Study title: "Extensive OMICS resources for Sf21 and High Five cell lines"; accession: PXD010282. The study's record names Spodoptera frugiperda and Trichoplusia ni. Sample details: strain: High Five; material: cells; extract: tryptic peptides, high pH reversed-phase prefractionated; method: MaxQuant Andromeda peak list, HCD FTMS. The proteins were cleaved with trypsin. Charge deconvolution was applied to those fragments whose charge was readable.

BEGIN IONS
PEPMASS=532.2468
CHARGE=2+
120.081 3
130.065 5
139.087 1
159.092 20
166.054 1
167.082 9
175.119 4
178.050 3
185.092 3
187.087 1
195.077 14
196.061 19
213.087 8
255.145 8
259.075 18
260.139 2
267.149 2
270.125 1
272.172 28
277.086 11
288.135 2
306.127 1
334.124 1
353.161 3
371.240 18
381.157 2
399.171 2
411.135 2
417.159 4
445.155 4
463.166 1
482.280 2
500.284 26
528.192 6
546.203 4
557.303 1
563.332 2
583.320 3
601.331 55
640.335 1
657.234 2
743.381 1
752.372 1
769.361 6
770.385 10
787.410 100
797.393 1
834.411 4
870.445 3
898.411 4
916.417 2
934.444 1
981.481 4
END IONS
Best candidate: EM[+15.9949]WTEVPR - firm
Modifications: oxidation on M2
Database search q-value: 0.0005
Protein match: Small nuclear ribonucleoprotein Sm D2 (LOC118270441, A0A2H1VJ16)
Observed mass: 1062.479 Da
Fragment ions: imm W (159.092), y(1) (175.119), b(2)-CH4SO (213.087), y(2)-NH3 (255.145), b(2)-H2O (259.075), internal WT-CO (260.139), internal WT-H2O (270.125), y(2) (272.172), b(2) (277.086), internal WT (288.135), internal M[+15.9949]W-CO (306.127), internal M[+15.9949]W (334.124), y(3) (371.240), b(3)-H2O (445.155), b(3) (463.166), y(4) (500.284), b(4)-H2O (546.203), y(5)-H2O (583.320), y(5) (601.331), y(6)-NH3 (770.385), y(6) (787.410), y(7)-CH4SO (870.445), y(7) (934.444)